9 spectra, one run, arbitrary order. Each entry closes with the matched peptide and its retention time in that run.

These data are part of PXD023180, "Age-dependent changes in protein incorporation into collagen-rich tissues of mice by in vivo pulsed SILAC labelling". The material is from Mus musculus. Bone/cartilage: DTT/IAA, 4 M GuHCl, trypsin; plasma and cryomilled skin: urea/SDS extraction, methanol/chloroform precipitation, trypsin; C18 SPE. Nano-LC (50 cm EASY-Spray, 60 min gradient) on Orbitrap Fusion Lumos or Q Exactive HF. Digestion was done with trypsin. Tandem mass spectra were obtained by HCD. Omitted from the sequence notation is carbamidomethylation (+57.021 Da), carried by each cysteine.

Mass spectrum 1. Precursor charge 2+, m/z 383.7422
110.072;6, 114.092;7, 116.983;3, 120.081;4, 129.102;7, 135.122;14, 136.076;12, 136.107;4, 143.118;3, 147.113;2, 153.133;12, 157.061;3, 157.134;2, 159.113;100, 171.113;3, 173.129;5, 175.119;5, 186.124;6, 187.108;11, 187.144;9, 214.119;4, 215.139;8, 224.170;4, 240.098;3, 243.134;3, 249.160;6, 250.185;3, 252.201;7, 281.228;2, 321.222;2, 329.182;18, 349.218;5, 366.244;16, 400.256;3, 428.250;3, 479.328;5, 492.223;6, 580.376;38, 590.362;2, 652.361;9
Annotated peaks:
a2 159.113
y5 580.376
TIN internal 329.182
y3 366.244
y1-H2O 135.122
y1 153.133
b2 187.108
TI-CO internal 187.144
TI internal 215.139
y2 252.201
NV-CO internal 186.124
y4 479.328
y3-NH3 349.218
y1-NH3 136.107
NV internal 214.119
VTIN internal 428.250
Candidates:
- SVTINVK[Label:13C(6)] | 99%
RT (min): 29.4

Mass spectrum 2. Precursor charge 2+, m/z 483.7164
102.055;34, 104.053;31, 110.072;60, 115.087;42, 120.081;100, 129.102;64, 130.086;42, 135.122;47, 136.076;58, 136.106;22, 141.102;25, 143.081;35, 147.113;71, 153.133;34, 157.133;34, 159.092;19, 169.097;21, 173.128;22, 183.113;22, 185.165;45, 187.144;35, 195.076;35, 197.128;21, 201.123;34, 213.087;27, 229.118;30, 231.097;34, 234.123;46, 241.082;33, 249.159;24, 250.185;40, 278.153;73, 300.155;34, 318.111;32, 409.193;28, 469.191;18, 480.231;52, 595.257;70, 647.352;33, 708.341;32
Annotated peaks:
y2 278.153
y1 147.113
y5 595.257
y1-H2O 129.102
y4 480.231
y1-NH3 130.086
a1 102.055
a2 231.097
LDA internal 300.155
b2-H2O 241.082
DAM internal 318.111
y6 708.341
imm. M 104.053
y3 409.193
b4-H2O 469.191
Candidates:
- EELDAMMK | 99%
RT (min): 38.0

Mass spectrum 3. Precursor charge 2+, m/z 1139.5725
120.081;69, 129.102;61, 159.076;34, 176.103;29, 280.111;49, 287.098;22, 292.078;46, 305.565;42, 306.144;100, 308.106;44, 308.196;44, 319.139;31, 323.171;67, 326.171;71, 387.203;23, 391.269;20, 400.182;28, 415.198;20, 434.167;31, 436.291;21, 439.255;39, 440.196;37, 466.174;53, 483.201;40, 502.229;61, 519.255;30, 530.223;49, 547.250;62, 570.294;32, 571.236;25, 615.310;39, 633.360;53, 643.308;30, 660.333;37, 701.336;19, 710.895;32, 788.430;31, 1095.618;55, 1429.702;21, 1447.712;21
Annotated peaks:
y2-NH3 306.144
PLD internal 326.171
imm. F 120.081
y2 323.171
b5 547.250
b10 1095.618
PPIPLD internal 633.360
y3-NH3 466.174
b5-NH3 530.223
CF-CO internal 280.111
MC internal 292.078
PPI internal 308.196
CF internal 308.106
y3 483.201
IPLD internal 439.255
b6 660.333
y1-NH3 159.076
b13++ 710.895
PLDLM internal 570.294
b7 788.430
DGNF internal 434.167
GNF internal 319.139
a5 519.255
b6-NH3 643.308
y1 176.103
b4 400.182
DGN internal 287.098
LKPP internal 436.291
PLDLMM internal 701.336
Candidates:
- LDGNFLKPPIPLDLMMCFR[Deamidated] | 90%
RT (min): 78.6

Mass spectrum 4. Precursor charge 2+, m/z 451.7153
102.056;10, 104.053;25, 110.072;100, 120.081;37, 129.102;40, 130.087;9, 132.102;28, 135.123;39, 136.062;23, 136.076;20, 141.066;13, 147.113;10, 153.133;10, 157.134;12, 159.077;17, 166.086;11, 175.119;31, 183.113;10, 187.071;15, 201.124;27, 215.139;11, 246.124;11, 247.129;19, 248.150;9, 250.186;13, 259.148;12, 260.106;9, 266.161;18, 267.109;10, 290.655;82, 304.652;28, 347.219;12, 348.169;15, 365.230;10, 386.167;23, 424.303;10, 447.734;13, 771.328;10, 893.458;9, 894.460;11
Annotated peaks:
imm. H 110.072
y1 132.102
imm. M 104.053
b6++ 386.167
y2 247.129
b2 266.161
b3-H2O 347.219
b3 365.230
b6 771.328
b2-H2O 248.150
Candidates:
- HKVCMDL | 90%
RT (min): 28.7

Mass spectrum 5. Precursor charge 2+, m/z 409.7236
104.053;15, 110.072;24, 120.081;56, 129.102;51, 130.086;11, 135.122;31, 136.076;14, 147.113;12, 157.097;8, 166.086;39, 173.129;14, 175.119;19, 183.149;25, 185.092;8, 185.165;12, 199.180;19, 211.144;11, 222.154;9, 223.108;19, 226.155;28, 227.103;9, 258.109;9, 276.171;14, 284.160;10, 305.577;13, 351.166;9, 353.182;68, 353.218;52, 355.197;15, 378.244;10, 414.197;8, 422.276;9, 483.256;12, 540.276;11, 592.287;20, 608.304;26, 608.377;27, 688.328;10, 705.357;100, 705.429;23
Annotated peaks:
y6 705.357
y6++ 353.182
imm. F 120.081
y1 166.086
PK internal 226.155
y5 608.304
a2 183.149
y2 223.108
PKE internal 355.197
PKEQ internal 483.256
b2 211.144
PKEQG internal 540.276
y6-NH3 688.328
EQ internal 258.109
y3 351.166
Candidates:
- IPKEQGF | 98%
RT (min): 30.1

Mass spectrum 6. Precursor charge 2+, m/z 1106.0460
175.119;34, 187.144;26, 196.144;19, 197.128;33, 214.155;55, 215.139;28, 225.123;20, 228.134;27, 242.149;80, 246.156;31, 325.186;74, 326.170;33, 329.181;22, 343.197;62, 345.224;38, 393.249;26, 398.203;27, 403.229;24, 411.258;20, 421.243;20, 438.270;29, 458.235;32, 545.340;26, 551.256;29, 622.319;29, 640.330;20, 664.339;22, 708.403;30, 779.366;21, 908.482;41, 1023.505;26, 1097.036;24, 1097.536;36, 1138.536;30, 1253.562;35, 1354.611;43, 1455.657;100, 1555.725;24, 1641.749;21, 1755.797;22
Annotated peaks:
y13 1455.657
b2 242.149
b3-H2O 325.186
b3 343.197
a2 214.155
y12 1354.611
y8 908.482
y3 345.224
prec-NH3++ 1097.536
y11 1253.562
y1 175.119
LT-H2O internal 197.128
b3-NH3 326.170
y2 246.156
y10 1138.536
y6 708.403
b4-H2O 438.270
LT internal 215.139
IN internal 228.134
LT-CO internal 187.144
y5 545.340
y9 1023.505
prec-H2O++ 1097.036
y16 1755.797
TIN internal 329.181
y15 1641.749
b2-NH3 225.123
b6-NH3 640.330
Candidates:
- QLTINSVTTDDDAEYTVVAR | 99%
RT (min): 51.1

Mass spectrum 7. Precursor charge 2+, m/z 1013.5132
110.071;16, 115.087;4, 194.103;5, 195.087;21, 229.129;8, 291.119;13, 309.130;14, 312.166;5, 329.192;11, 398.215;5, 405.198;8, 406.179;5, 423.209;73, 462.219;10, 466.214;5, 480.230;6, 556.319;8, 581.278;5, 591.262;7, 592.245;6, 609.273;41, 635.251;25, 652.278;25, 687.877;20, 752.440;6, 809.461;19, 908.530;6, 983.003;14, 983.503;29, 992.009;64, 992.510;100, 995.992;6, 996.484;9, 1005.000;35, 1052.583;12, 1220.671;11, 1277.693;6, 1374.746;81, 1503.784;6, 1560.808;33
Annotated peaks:
y16 1374.746
prec-NH3++ 1005.000
y18 1560.808
b6-NH3 635.251
b6 652.278
b2 195.087
y16++ 687.877
y9 809.461
imm. H 110.071
b3 309.130
b3-H2O 291.119
y12 1052.583
y3 329.192
y14 1220.671
y6 556.319
y15 1277.693
y17 1503.784
y8 752.440
y10 908.530
b4 466.214
y3-NH3 312.166
Candidates:
- HGNR[Deamidated]GEPGPAGSVGPVGAVGPR | 90%
RT (min): 32.9

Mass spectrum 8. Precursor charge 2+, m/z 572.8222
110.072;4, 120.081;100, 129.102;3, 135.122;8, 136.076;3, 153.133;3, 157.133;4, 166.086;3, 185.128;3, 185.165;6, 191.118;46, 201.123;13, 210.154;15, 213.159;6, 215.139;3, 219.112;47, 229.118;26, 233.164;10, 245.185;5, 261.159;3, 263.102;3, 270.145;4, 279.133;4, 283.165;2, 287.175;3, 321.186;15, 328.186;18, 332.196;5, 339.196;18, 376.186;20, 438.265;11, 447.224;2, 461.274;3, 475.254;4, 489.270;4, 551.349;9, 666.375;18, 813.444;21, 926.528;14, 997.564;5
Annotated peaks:
imm. F 120.081
b2 219.112
a2 191.118
DL internal 229.118
y7 813.444
LFD internal 376.186
DLV internal 328.186
y3 339.196
y6 666.375
y3-H2O 321.186
y2 210.154
y8 926.528
DL-CO internal 201.123
y4 438.265
LF-CO internal 233.164
y5 551.349
y1-H2O 135.122
LV-CO internal 185.165
LV internal 213.159
b3 332.196
y9 997.564
FDLV internal 475.254
AL-CO internal 157.133
LFDL internal 489.270
y1 153.133
FD internal 263.102
LF internal 261.159
AL internal 185.128
ALFD internal 447.224
Candidates:
- FALFDLVEGK[Label:13C(6)] | 99%
RT (min): 64.7

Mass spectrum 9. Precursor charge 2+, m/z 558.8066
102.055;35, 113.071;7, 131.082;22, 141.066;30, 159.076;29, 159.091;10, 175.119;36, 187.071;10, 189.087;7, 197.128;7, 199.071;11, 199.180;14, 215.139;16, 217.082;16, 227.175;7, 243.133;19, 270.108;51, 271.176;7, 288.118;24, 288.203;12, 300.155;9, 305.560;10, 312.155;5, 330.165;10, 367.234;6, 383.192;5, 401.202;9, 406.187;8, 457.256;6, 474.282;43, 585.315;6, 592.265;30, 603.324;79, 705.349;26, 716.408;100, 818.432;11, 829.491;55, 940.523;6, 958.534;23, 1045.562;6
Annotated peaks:
y5 716.408
y4 603.324
y6 829.491
b3-H2O 270.108
y3 474.282
y1 175.119
imm. E 102.055
b2-H2O 141.066
b2 159.076
b3 288.118
y7 958.534
a2 131.082
EL internal 243.133
EL-CO internal 215.139
SE internal 217.082
LL-CO internal 199.180
y2 288.203
SE-H2O internal 199.071
SEL internal 330.165
imm. W 159.091
b4 401.202
y2-NH3 271.176
SE-CO internal 189.087
LL internal 227.175
y8 1045.562
y4-H2O 585.315
y3-NH3 457.256
y7-H2O 940.523
SEL-H2O internal 312.155
b4-H2O 383.192
Candidates:
- ASELLEWIR | 99%
RT (min): 55.5